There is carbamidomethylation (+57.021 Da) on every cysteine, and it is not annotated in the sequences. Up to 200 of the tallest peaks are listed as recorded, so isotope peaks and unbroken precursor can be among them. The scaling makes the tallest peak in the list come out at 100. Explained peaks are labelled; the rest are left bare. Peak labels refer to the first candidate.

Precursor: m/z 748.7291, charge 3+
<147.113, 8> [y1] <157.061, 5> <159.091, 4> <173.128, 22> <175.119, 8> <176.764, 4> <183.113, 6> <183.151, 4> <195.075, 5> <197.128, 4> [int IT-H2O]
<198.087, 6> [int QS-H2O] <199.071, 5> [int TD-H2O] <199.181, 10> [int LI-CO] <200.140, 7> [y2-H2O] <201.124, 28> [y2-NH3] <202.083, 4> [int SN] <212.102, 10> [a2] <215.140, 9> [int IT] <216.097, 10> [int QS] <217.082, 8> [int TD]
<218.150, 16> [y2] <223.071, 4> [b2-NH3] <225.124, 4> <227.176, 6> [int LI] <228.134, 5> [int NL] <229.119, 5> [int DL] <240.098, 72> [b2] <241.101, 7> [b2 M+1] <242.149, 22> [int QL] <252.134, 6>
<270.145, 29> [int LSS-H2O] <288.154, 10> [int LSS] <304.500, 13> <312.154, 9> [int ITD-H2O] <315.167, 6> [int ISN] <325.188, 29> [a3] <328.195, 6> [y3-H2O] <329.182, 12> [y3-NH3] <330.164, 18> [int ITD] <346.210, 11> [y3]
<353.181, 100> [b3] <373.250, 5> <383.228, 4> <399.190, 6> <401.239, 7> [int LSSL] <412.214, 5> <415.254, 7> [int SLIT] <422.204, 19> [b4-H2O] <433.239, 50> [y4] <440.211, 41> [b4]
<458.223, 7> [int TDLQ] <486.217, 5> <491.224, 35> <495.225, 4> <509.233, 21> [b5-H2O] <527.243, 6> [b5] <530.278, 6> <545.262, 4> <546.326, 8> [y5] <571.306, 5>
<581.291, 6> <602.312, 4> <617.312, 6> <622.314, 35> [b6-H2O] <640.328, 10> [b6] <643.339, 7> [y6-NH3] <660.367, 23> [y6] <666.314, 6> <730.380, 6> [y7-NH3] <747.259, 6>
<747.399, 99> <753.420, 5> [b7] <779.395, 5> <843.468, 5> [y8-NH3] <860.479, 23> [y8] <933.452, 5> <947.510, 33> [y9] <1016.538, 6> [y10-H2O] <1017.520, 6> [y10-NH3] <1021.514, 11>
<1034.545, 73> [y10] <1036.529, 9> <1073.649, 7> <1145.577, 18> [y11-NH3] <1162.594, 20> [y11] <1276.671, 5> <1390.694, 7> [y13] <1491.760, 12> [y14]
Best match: [-17.0265]-QQLSSLITDLQSSISNLSQAK (prob. 99%)
Formula: C95H162N26O36
Error: +0.4 ppm
Matched intensity: 74%
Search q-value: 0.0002
Protein: Nuclear mitotic apparatus protein 1 (NUMA1, Q14980)
Taxon: Homo sapiens

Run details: Sample source (organism): Homo sapiens. Sample conditions: material: cells; extract: streptavidin pull-down of biotinylated proteins. The protein sample was treated with trypsin for digestion. Instrument for these spectra: Q Exactive HF. Note that fragments of known charge are reported as if singly charged.